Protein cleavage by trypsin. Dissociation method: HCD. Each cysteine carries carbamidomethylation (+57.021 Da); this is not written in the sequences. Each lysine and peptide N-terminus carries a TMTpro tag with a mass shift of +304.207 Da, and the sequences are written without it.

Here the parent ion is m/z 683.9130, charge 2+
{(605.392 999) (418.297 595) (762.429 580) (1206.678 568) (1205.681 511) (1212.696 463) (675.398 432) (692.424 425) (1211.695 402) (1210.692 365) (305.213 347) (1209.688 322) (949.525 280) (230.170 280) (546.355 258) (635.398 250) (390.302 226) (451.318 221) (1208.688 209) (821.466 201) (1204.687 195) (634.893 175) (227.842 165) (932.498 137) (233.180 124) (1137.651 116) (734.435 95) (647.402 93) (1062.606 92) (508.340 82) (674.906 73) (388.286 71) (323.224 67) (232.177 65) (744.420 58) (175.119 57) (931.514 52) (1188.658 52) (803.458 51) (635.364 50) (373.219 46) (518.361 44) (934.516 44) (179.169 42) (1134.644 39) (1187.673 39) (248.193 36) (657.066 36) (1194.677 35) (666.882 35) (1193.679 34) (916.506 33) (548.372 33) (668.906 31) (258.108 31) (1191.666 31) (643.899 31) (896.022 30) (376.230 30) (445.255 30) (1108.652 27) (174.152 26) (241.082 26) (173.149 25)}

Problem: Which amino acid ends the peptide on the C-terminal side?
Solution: Lysine, symbol K.

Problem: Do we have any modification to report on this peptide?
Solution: No, none.

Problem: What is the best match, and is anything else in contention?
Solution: IQESPGK
Match confidence: confident

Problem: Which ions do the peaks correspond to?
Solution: 451.318 [y1+ +K], 508.340 [y2+ +G], 605.392 [y3+ +P], 692.424 [y4+ +S], 821.466 [y5+ +E], 949.525 [y6+ +Q], 418.297 [b1+ +I], 546.355 [b2+ +Q], 675.398 [b3+ +E], 762.429 [b4+ +S], 916.506 [b6+ +PG], 803.458 [y5-H2O+], 931.514 [y6-H2O+], 932.498 [y6-NH3+], 744.420 [b4-H2O+], 390.302 [a1+], 518.361 [a2+], 647.402 [a3+], 734.435 [a4+], 674.906 [prec-H2O++], 258.108 [QE internal], 305.213 [whole tag]

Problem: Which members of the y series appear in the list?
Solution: y1, y2, y3, y4, y5 and y6.